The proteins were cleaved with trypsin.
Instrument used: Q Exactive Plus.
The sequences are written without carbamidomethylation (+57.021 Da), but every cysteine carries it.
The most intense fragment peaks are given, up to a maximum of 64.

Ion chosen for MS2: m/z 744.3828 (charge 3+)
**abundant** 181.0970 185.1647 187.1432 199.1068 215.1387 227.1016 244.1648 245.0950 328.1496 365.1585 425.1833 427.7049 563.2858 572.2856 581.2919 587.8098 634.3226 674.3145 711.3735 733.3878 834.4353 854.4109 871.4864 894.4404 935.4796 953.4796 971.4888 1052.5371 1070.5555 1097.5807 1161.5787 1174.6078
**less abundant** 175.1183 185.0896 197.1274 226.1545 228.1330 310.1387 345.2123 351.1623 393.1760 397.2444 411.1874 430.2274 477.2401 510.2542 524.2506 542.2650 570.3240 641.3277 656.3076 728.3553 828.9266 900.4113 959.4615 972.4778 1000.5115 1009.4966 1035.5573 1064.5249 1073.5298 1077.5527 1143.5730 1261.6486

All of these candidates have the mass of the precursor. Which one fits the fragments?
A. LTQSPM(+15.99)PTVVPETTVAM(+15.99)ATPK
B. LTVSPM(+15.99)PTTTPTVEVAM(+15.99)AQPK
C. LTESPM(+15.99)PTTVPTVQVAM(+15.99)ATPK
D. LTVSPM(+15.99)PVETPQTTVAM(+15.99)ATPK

Best fit: A

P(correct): 99%
Fragment assignments: internal PT-H2O (181.0970), internal SP (185.0896), a2 (187.1432), b2-H2O (197.1274), internal PT (199.1068), b2 (215.1387), y2-H2O (226.1545), internal PE (227.1016), y2 (244.1648), internal PM(+15.99) (245.0950), internal PET-H2O (310.1387), internal PET (328.1496), y3 (345.2123), internal PTVV (397.2444), b4 (430.2274), b5-NH3 (510.2542), y10-NH3++ (524.2506), internal PM(+15.99)PTV (542.2650), y5 (563.2858), y6-CH4SO (570.3240), y11-H2O++ (572.2856), y11++ (581.2919), y6 (634.3226), internal PM(+15.99)PTVV (641.3277), b6-H2O (656.3076), b6 (674.3145), y7 (733.3878), y8 (834.4353), b8-H2O (854.4109), y9-CH4SO (871.4864), y9 (935.4796), b9-H2O (953.4796), b9 (971.4888), b10-H2O (1052.5371), y10 (1064.5249), b10 (1070.5555), y11-CH4SO (1097.5807), y11-H2O (1143.5730), y11 (1161.5787)